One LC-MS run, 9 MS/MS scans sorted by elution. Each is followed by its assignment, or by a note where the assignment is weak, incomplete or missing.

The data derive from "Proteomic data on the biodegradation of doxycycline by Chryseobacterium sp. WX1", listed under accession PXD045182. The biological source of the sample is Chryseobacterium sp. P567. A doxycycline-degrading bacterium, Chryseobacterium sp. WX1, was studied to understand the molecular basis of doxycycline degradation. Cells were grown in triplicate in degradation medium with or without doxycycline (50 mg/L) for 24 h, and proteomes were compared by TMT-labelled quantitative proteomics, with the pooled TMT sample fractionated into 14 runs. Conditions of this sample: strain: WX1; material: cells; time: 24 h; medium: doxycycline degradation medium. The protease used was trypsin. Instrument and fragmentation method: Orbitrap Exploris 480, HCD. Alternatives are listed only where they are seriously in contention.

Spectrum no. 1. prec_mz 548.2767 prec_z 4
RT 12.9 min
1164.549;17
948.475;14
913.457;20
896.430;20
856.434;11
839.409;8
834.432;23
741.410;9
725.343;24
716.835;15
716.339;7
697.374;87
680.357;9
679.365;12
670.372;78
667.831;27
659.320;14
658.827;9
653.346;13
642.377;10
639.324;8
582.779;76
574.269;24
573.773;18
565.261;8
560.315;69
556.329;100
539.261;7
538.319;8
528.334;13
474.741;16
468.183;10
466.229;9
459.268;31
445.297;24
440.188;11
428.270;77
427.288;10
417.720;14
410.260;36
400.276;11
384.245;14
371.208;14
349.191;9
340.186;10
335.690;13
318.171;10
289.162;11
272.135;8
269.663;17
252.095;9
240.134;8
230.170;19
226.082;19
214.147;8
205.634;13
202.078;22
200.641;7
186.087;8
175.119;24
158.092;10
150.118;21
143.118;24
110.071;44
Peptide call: unidentified

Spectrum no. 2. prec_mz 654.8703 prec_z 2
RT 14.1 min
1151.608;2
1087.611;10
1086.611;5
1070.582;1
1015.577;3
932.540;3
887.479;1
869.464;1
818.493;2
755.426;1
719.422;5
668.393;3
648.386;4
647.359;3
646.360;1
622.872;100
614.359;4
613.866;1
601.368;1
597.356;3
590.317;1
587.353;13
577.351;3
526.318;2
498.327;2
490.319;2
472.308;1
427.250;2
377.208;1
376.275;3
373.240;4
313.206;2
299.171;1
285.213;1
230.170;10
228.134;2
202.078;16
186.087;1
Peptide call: (+229.16)-M(+15.99)NVAASNK(+229.16) [90%]
Mods: a TMT 6/10/11-plex tag on the N-terminus, oxidation on M1 and a TMT 6/10/11-plex tag on K8 | Matched intensity: 66% | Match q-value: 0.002
Interpreted peaks: {"precursor-CH4SO 2+": 622.872, "tag ion": 230.170, "y5": 719.422, "y4": 648.386, "y3": 577.351, "y7": 932.540, "y1": 376.275, "b5-CH4SO": 668.393, "b4-CH4SO": 597.356, "b3-CH4SO": 526.318, "y2": 490.319, "y6": 818.493, "b2-CH4SO": 427.250, "b3": 590.317, "precursor-NH3 2+": 646.360, "b6-CH4SO": 755.426, "b1": 377.208, "y2-H2O": 472.308, "b7-CH4SO": 869.464}

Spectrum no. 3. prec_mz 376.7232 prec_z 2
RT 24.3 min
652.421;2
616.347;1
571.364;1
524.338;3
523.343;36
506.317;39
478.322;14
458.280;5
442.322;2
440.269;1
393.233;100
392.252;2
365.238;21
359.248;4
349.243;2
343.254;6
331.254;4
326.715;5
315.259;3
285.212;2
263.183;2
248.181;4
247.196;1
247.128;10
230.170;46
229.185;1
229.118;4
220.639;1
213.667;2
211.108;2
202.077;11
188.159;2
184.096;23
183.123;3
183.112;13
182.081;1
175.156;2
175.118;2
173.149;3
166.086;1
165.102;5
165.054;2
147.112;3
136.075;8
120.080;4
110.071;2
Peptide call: none found

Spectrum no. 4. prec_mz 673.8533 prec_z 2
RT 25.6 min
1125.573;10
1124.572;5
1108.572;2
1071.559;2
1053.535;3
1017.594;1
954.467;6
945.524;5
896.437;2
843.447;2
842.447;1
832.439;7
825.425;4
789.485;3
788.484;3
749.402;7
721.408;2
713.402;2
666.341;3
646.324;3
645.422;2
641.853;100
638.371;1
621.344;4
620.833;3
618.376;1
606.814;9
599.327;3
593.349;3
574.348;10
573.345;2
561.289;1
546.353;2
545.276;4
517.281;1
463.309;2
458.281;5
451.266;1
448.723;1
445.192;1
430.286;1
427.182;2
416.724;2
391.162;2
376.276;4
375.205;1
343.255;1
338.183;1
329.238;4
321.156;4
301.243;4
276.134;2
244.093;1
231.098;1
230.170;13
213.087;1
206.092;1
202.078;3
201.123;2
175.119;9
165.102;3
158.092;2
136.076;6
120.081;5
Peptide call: (+229.16)-VEYQM(+15.99)LYR [95%]
Mods: a TMT 6/10/11-plex tag on the N-terminus and oxidation on M5 | Matched intensity: 62% | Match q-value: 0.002
Interpreted peaks: {"precursor-CH4SO 2+": 641.853, "tag ion": 230.170, "y1": 175.119, "b5-CH4SO": 832.439, "b4": 749.402, "imm Y": 136.076, "y7-CH4SO": 954.467, "b6-CH4SO": 945.524, "b2": 458.281, "y6-CH4SO": 825.425, "b1": 329.238, "y2-NH3": 321.156, "b3": 621.344, "a1": 301.243, "a3": 593.349, "a4": 721.408, "b5": 896.437, "y1-NH3": 158.092, "y3": 451.266, "a2": 430.286, "y2": 338.183}

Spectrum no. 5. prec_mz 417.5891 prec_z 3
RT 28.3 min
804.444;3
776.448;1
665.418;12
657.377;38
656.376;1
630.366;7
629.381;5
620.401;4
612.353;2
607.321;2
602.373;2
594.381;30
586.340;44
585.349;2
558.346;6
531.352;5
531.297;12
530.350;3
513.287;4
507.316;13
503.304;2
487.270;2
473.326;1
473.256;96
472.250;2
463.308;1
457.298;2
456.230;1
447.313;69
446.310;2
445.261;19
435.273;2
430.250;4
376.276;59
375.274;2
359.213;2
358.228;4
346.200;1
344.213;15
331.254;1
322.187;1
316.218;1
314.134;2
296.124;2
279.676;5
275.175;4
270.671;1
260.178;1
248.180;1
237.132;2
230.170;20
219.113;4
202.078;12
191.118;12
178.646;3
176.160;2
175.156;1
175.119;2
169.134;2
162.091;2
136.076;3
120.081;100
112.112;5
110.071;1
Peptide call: (+229.16)-NEIAFAK(+229.16) [80%] / (+229.16)-NELAFAK(+229.16) [15%]
The I/L forms fit the peaks equally well.
Interpreted peaks (first sequence): {"imm F": 120.081, "b2": 473.256, "y2": 447.313, "y1": 376.276, "b3": 586.340, "b4": 657.377, "y3": 594.381, "tag ion": 230.170, "a2": 445.261, "b1": 344.213, "y4": 665.418, "int AF-CO": 191.118, "a3": 558.346, "a4": 629.381, "int AF": 219.113, "b5": 804.444, "a1": 316.218, "b2-NH3": 456.230, "a5": 776.448}

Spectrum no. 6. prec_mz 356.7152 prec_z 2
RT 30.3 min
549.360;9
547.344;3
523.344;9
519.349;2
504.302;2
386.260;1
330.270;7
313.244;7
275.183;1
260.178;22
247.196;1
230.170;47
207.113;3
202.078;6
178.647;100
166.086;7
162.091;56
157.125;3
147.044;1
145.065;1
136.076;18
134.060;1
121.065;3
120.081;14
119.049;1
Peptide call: unidentified

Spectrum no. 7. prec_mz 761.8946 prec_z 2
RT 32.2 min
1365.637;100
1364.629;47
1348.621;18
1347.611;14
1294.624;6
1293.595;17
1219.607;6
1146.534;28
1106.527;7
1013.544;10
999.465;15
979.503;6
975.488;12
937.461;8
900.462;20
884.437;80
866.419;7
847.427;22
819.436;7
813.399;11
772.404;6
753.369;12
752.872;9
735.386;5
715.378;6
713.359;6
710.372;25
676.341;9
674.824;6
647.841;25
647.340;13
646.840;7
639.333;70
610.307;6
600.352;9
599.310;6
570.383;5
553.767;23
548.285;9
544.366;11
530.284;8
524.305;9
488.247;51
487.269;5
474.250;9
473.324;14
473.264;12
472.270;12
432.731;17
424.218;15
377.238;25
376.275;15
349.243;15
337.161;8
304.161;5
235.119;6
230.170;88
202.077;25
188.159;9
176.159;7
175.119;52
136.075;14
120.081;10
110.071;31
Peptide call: none found

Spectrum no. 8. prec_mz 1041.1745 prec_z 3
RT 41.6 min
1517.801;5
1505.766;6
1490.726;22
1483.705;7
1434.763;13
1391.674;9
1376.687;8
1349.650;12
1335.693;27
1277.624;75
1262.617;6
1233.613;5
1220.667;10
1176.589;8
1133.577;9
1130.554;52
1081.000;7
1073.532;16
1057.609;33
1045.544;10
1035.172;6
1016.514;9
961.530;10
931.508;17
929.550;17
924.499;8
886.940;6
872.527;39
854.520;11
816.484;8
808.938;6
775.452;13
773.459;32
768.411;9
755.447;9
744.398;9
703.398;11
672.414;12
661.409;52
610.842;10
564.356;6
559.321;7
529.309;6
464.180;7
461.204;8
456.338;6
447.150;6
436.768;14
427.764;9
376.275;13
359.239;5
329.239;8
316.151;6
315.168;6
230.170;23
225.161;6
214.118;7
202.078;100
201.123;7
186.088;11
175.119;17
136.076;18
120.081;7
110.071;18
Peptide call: unknown

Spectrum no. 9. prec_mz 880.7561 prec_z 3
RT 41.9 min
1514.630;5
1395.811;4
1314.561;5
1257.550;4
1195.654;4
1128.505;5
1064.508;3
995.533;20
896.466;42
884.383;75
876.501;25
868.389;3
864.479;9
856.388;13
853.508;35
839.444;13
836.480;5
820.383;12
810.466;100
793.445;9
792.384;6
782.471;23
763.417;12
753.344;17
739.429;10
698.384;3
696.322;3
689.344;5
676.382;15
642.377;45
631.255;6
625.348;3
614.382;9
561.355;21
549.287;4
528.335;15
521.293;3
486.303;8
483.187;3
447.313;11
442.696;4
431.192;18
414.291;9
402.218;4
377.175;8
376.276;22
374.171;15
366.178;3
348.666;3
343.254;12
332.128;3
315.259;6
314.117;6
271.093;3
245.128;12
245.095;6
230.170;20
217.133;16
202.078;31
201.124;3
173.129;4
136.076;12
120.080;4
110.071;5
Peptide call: (+229.16)-GDFM(+15.99)GMPFEGMSIVGYDNAK(+229.16) [99%]
Mods: a TMT 6/10/11-plex tag on the N-terminus, oxidation on M4 and a TMT 6/10/11-plex tag on K20 | Matched intensity: 45% | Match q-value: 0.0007
Interpreted peaks: {"b6": 884.383, "y6": 896.466, "y1": 376.276, "y3": 561.355, "y7": 995.533, "tag ion": 230.170, "int PFEG": 431.192, "b5": 753.344, "y4": 676.382, "int PFE": 374.171, "y5": 839.444, "a6": 856.388, "imm Y": 136.076, "b6-CH4SO": 820.383, "y2": 447.313, "b12-H2O": 1514.630, "b8": 1128.505, "b10": 1314.561, "b5-CH4SO": 689.344, "b3": 549.287, "imm F": 120.080, "y9": 1195.654, "b9": 1257.550, "b2": 402.218, "b4": 696.322, "b8-CH4SO": 1064.508, "a3": 521.293}